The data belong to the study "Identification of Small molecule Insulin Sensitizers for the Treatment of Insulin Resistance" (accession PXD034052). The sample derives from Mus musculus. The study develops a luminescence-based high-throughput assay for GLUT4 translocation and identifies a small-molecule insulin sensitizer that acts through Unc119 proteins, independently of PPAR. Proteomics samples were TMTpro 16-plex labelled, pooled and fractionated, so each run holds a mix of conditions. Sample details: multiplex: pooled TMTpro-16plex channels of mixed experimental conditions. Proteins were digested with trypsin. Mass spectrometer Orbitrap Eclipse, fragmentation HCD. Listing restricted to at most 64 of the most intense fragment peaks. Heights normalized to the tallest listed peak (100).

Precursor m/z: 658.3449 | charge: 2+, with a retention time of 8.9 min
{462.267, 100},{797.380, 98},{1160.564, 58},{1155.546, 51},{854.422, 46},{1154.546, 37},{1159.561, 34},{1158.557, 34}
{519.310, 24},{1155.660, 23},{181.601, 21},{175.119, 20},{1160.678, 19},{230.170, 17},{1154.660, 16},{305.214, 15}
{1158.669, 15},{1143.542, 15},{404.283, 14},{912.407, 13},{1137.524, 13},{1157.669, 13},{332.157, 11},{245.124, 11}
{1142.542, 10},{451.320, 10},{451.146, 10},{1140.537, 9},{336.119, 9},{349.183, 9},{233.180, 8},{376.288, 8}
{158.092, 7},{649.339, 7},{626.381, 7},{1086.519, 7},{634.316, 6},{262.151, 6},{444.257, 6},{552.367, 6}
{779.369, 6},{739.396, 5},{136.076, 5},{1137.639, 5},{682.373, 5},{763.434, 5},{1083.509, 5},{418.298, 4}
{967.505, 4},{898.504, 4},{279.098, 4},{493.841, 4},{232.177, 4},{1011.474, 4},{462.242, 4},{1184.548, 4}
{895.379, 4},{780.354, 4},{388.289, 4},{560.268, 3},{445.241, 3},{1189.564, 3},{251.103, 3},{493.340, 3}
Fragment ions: y1 = 175.119, y2 = 262.151, y3 = 349.183, y4 = 462.267, y6 = 634.316, y7 = 797.380, y8 = 912.407, b1 = 404.283, b2 = 519.310, b3 = 682.373, b4 = 739.396, b5 = 854.422, b6 = 967.505, y1-NH3 = 158.092, y2-NH3 = 245.124, y3-NH3 = 332.157, y4-H2O = 444.257, y4-NH3 = 445.241, y5-NH3 = 560.268, y7-H2O = 779.369, y7-NH3 = 780.354, y8-NH3 = 895.379, a1 = 376.288, precursor-H2O^2+ = 649.339, internal-DY-CO = 251.103, internal-DY = 279.098, internal-DYG = 336.119, internal-DYGD = 451.146, imm(Y) = 136.076, intact tag = 305.214
Hits:
- (tmtpro)-VDYGDISSR: confident
Modifications: a TMTpro tag on the N-terminus; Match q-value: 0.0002; Source protein: Polypeptide N-acetylgalactosaminyltransferase 1 (Galnt1, O08912); Position in protein: 391-399; Taxon: Mus musculus; Neutral mass: 1314.675 Da; Residues whose order the peaks leave open: none